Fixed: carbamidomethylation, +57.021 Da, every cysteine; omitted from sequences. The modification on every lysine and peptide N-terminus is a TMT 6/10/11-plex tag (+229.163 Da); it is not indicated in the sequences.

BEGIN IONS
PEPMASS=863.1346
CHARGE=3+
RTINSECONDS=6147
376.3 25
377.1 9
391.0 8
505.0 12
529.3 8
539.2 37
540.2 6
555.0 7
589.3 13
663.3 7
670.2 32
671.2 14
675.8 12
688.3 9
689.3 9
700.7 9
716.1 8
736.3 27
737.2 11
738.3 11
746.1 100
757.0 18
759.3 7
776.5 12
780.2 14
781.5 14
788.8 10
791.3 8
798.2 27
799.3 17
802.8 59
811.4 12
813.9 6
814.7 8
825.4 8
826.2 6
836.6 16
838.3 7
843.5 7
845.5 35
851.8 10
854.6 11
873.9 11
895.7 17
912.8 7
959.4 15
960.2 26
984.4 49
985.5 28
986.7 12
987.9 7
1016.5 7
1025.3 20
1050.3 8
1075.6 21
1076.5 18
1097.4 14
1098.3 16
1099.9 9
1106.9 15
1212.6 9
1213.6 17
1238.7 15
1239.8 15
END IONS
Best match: FVIFPIEYHDIWQMYK
How sure: 99%
PTMs: only the fixed ones
Calculated mass: 2586.3751 Da
Cleavages seen: 11 of 15
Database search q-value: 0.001
From protein: Ribonucleoside-diphosphate reductase subunit M2 (RRM2, P31350)
Organism: Homo sapiens
Measured neutral mass: 2586.382 Da
Labelled peaks:
746.1	b10++
802.8	b11++
984.4	y5
539.2	y2
670.2	y3
985.5	y5 isotope
736.3	b4
798.2	y4
376.3	y1
1075.6	b7
1025.3	b14++
757.0	y9++
895.7	b12++
799.3	y4 isotope
959.4	b13++
1106.9	b15++
1238.7	b8
1097.4	y6
671.2	y3 isotope
589.3	b3
505.0	y9+++
737.2	b4 isotope
1212.6	y7
688.3	b9++
540.2	y2 isotope

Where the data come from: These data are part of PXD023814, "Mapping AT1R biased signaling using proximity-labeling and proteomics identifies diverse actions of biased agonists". The analysed material came from Homo sapiens. Sample conditions: material: cells (streptavidin-enriched proximity-labeled proteins); genotype: doxycycline-inducible AT1R-APEX overexpression; extract: biotin-streptavidin enrichment; method: TMT multiplexed labeling, Orbitrap. The protease used was trypsin. Fragmented by CID. Fragment m/z values are accurate only to about 0.5.